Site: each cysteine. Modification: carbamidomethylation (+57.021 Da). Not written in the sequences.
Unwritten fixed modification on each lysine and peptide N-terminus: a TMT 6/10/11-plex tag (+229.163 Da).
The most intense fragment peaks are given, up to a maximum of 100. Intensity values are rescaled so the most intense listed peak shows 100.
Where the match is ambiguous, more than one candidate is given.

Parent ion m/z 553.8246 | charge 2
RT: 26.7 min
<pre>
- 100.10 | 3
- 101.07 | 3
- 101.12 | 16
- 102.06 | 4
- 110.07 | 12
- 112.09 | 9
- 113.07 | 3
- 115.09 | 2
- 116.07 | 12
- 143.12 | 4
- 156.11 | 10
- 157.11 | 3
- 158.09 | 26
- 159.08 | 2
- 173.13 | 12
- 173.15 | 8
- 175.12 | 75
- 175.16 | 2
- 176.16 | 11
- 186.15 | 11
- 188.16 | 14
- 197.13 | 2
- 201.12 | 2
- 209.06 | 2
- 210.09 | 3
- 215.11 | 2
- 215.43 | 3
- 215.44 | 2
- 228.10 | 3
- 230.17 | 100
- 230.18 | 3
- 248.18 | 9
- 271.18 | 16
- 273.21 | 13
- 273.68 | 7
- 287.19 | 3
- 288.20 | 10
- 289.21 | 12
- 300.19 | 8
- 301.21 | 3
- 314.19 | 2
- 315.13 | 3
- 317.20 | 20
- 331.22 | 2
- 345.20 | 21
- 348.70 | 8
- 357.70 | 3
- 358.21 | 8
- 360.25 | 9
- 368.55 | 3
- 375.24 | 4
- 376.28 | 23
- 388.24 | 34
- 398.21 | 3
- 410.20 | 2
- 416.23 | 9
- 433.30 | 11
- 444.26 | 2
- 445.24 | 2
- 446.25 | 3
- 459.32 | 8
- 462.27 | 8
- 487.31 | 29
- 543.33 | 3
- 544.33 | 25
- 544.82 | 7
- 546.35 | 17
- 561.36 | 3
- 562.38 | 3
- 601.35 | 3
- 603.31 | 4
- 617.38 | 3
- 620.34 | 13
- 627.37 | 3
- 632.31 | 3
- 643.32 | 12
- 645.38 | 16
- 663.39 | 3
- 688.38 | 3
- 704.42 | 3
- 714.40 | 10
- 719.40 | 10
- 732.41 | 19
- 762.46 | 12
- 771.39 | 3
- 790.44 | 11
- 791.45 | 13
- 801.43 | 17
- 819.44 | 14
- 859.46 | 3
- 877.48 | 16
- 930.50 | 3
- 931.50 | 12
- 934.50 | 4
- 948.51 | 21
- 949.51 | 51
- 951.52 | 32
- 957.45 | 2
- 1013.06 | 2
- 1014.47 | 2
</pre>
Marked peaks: 112.09 [imm R-NH3], 157.11 [y1-H2O], 158.09 [y1-NH3], 175.12 [y1], 230.17 [intact tag], 271.18 [y2-NH3], 288.20 [y2], 289.21 [a1], 317.20 [b1], 358.21 [y3-NH3], 360.25 [a2], 375.24 [y3], 388.24 [b2], 444.26 [y4-H2O], 445.24 [y4-NH3], 459.32 [a3], 462.27 [y4], 487.31 [b3], 544.33 [b4], 544.82 [p-H2O^2+], 603.31 [y6-NH3], 617.38 [a5], 620.34 [y6], 627.37 [b5-H2O], 645.38 [b5], 704.42 [a6], 714.40 [b6-H2O], 719.40 [y7], 732.41 [b6], 790.44 [y8], 791.45 [a7], 801.43 [b7-H2O], 819.44 [b7]
Putative IDs:
1) SAVGTSSLR: 99%
Mods: only the fixed ones
Molecular formula: C43[13C]4H84N13[15N]O16
Theoretical neutral mass: 1105.6294 Da
Bonds covered: 8 of 8
Observed mass: 1105.635 Da

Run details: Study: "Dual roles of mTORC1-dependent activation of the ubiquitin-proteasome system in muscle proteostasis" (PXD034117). In terms of species, the sample is from Mus musculus. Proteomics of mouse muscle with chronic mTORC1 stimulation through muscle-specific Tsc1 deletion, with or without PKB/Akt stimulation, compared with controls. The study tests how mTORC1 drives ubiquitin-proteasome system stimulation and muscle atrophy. Sample conditions: material: skeletal muscle. The proteins were cleaved with trypsin. Measured on Q Exactive HF.